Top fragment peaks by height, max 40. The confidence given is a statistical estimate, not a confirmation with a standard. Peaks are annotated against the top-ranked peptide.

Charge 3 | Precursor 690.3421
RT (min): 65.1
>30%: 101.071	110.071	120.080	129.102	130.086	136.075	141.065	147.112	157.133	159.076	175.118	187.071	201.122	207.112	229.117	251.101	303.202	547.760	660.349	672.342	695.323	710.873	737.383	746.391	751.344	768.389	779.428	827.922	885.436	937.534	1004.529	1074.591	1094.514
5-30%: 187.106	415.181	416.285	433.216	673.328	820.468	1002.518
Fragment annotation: 110.071 (immonium H); 129.102 (y1-18); 130.086 (y1-17); 136.075 (immonium Y); 147.112 (y1); 159.076 (a2); 187.071 (b2); 201.122 (internal DI-28); 229.117 (internal DI); 303.202 (y3); 415.181 (b4); 416.285 (y4); 660.349 (y13^2); 710.873 (y14^2); 737.383 (y15-18^2); 746.391 (y15^2); 827.922 (y16^2); 885.436 (y17^2); 937.534 (y9); 1074.591 (y10)
Proposed sequence: ADIDYATSSAHTTYGVIGVK
Confidence in the match: 99%
Mods: none
Chemical formula: C91H141N23O32
Monoisotopic mass: 2068.0113 Da
Share of listed intensity explained: 55%
Cleavages seen: 11 of 19
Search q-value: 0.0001
Source protein: Small ribosomal subunit protein uS3 (rpsC, Q9KNZ0)
Protein positions: 180-199
Species: Vibrio cholerae
Precursor neutral mass: 2068.004 Da
Order not shown by the fragments: A1-D2, S8-A10, T12-V16, G18-V19

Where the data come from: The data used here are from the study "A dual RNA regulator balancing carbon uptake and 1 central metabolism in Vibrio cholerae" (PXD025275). Organism of origin: Vibrio cholerae O1 biovar El Tor str. N16961. Conditions of this sample: material: cell lysate immunoprecipitate; genotype: wild type with SPA-tagged vcdP over-expression plasmid; treatment: anti-FLAG pull-down; medium: LB; time: mid-log phase. The protease used was trypsin. The instrument was Q Exactive Plus, and the fragmentation method was HCD.